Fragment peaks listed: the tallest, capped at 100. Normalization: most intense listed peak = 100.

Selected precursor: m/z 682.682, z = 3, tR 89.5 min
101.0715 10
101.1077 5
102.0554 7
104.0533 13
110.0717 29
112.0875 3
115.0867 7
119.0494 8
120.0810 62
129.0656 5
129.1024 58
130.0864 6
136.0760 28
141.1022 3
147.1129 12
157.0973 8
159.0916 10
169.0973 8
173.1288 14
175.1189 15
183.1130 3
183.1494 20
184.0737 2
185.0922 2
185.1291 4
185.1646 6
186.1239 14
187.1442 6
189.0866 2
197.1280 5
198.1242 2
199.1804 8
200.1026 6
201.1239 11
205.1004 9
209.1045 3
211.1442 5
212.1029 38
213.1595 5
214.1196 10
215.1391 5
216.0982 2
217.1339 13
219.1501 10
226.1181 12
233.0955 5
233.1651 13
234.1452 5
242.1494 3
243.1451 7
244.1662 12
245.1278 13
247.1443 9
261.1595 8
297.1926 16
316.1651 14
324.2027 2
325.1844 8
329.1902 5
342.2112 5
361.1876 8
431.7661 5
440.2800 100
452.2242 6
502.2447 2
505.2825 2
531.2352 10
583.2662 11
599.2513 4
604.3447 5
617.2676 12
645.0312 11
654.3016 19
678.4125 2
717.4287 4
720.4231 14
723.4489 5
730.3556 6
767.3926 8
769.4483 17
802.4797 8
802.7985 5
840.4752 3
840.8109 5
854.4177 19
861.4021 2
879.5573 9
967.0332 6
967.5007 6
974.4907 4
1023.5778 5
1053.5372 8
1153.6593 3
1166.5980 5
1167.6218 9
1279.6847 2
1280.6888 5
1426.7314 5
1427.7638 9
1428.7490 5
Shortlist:
1) VFEGHTHYVMQIVFNPK (prob. 90%)
Formula: C96H140N24O24S | Share of listed intensity explained: 27% | Bond coverage: 6 of 16 | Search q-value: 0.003 | Protein match: Coatomer subunit beta' (beta'COP, O62621) | Species: Drosophila melanogaster | Observed mass: 2045.024 Da | Order not shown by the fragments: V1-F2, E3-Q11, F14-N15
Identified fragments: imm. Q at 101.0715, imm. K at 101.1077, imm. E at 102.0554, imm. M at 104.0533, imm. H at 110.0717, imm. F at 120.0810, y1-H2O at 129.1024, y1-NH3 at 130.0864, imm. Y at 136.0760, y1 at 147.1129, a2 at 219.1501, y2 at 244.1662, b2 at 247.1443, y4 at 505.2825, y5 at 604.3447, y6 at 717.4287

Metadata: The sample is from Drosophila melanogaster. The protein sample was treated with trypsin for digestion. MS/MS on Q Exactive, fragmentation by HCD.